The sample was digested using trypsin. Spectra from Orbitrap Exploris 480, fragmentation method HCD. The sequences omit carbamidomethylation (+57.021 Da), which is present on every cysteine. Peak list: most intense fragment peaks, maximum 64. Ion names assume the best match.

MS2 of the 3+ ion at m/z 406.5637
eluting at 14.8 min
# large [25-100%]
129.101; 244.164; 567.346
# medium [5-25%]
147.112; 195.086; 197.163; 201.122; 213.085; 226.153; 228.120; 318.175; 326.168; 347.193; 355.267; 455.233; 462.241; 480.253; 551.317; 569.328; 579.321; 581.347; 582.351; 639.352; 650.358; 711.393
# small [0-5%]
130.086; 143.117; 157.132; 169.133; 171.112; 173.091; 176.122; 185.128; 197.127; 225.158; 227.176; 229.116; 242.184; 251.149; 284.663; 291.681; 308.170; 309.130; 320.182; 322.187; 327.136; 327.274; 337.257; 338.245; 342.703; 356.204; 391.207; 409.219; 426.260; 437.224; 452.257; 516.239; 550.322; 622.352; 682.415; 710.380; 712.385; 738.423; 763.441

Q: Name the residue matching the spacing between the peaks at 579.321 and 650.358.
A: The interval measures 71.037 and matches alanine (A), residue mass 71.037.

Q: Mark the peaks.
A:
- y1, 147.112
- y3, 318.175
- y4, 455.233
- y4++, 228.120
- y5++, 284.663
- y6, 639.352
- y6++, 320.182
- y7, 738.423
- b2, 195.086
- b3, 308.170
- b4, 409.219
- b5, 480.253
- b6, 579.321
- b7, 650.358
- b8, 763.441
- y1-H2O, 129.101
- y1-NH3, 130.086
- y4-H2O, 437.224
- b4-H2O, 391.207
- b5-H2O, 462.241
- a5, 452.257
- HGN internal, 309.130
- AIH internal, 322.187

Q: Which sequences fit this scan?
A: HGLTAVAIHGNK (confidence 99%)